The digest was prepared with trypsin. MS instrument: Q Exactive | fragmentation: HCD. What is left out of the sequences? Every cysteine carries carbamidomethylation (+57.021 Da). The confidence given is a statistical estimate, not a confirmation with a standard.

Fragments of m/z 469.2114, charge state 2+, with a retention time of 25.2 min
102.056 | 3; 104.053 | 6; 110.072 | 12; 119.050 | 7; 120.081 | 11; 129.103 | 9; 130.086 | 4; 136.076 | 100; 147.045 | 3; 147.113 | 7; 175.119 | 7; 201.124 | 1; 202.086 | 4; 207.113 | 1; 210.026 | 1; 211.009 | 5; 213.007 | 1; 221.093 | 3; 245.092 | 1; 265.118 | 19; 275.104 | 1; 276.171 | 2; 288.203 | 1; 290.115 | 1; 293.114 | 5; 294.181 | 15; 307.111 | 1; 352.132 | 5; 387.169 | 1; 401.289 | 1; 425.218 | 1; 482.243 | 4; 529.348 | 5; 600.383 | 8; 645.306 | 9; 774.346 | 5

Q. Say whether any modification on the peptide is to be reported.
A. No, nothing to report.

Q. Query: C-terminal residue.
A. K = lysine.

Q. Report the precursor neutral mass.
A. 936.408 Da, found by subtracting 1.00728 from the m/z and multiplying the difference by 2.

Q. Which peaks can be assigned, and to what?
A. 102.056 imm(E), 104.053 imm(M), 120.081 imm(F), 129.103 y1-H2O, 130.086 y1-NH3, 136.076 imm(Y), 147.113 y1, 221.093 int YG, 265.118 a2, 275.104 b2-H2O, 276.171 y2-H2O, 293.114 b2, 294.181 y2, 352.132 int YGM, 425.218 y3, 482.243 y4, 645.306 y5, 774.346 y6

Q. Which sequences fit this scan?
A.
* YEYGMFK, probability 99%